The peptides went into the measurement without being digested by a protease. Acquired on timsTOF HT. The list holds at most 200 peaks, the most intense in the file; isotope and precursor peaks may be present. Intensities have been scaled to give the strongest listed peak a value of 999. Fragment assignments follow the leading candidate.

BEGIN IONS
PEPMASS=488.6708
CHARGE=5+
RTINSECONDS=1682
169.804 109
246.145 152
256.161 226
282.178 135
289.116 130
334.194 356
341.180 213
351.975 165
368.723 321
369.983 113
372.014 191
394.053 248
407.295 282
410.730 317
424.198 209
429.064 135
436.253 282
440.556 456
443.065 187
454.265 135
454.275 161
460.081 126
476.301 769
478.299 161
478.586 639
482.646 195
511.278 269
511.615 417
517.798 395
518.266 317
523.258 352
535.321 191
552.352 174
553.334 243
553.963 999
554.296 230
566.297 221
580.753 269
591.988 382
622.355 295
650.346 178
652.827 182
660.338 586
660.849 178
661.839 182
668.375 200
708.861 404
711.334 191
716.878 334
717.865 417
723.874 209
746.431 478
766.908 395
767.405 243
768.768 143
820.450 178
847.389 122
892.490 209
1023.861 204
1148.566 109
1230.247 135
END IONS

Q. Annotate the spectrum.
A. y6 (847.389), y6(2+) (424.198), y8(2+) (566.297), y10(2+) (660.338), y10(3+) (440.556), y11(2+) (716.878), y12(3+) (511.278), y14(3+) (553.963), b3 (341.180), b4 (454.265), b5 (553.334), b6(2+) (334.194), b4-H2O (436.253), b5-H2O (535.321), b6-NH3 (650.346), b8-NH3 (820.450), b8-NH3(2+) (410.730), internal PKIVN (552.352), y12(3+) isotope (511.615), y14(3+) isotope (554.296)

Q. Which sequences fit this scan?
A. {"DPKIVNIGAVLSTRKHEQMFR": "99%"}

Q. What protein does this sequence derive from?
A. Glutamate receptor ionotropic, NMDA 1 (Grin1, P35438), residues 23 to 43.

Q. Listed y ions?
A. y6, y8, y10, y11, y12 and y14.